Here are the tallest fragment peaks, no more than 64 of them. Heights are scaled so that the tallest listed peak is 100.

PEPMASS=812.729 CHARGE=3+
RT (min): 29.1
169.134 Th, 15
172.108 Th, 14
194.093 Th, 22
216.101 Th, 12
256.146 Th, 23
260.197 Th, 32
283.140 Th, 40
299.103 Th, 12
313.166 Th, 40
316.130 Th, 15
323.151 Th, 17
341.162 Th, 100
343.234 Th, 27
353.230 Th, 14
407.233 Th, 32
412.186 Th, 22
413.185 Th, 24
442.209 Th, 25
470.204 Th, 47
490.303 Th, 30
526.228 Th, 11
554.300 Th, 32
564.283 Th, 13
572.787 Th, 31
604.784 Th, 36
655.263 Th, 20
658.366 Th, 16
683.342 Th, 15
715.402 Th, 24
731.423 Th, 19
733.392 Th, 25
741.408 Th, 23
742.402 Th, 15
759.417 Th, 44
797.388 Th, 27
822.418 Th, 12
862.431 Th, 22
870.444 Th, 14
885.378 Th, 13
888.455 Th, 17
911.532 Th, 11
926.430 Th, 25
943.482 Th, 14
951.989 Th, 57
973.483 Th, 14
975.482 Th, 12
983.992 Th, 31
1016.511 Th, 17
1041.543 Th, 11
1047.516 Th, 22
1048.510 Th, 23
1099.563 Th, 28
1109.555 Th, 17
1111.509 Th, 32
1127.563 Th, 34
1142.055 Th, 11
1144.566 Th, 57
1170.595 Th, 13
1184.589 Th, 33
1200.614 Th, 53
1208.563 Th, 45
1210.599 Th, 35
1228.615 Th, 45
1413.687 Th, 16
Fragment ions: 260.197 y2 | 283.140 PGQ internal | 313.166 a3 | 316.130 WE internal | 323.151 b3-H2O | 341.162 b3 | 343.234 y3-CH4SO | 353.230 PVR internal | 407.233 y3 | 412.186 PGQE internal | 413.185 PWE internal | 442.209 a4 | 470.204 b4 | 490.303 y4-CH4SO | 526.228 PGQEN internal | 554.300 y4 | 564.283 b10(2+) | 572.787 y10-CH4SO(2+) | 604.784 y10(2+) | 658.366 PVRTGF internal | 683.342 y5 | 733.392 y6-CH4SO | 797.388 y6 | 862.431 y7-CH4SO | 926.430 y7 | 951.989 y17-CH4SO(2+) | 975.482 y17-NH3(2+) | 983.992 y17(2+) | 1016.511 y18-CH4SO(2+) | 1047.516 y9-CH4SO | 1048.510 y18(2+) | 1099.563 a10 | 1109.555 b10-H2O | 1111.509 y9 | 1127.563 b10 | 1144.566 y10-CH4SO | 1200.614 a11 | 1208.563 y10 | 1210.599 b11-H2O | 1228.615 b11
Suggested sequence: GPWEPVRTGFTPGQENEFM[+15.9949]IK, confident
Mods: oxidation on M19
Formula: C110H162N28O33S
Intensity explained: 74%
Cleavages seen: 11 of 20
Residues whose order the peaks leave open: G1-W3, P5-F10, G13-Q14, I20-K21

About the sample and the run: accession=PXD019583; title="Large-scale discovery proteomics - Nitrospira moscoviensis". The sample was obtained from Nitrospira moscoviensis. Sample conditions: strain: M-1; genome: NZ_CP011801.1; material: cells; medium: NOB mineral salts medium with nitrite; setting: membrane bioreactor, steady state; extract: membrane protein fraction (DDM solubilised). Digestion of the proteins employed trypsin. Note that the instrument was Q Exactive.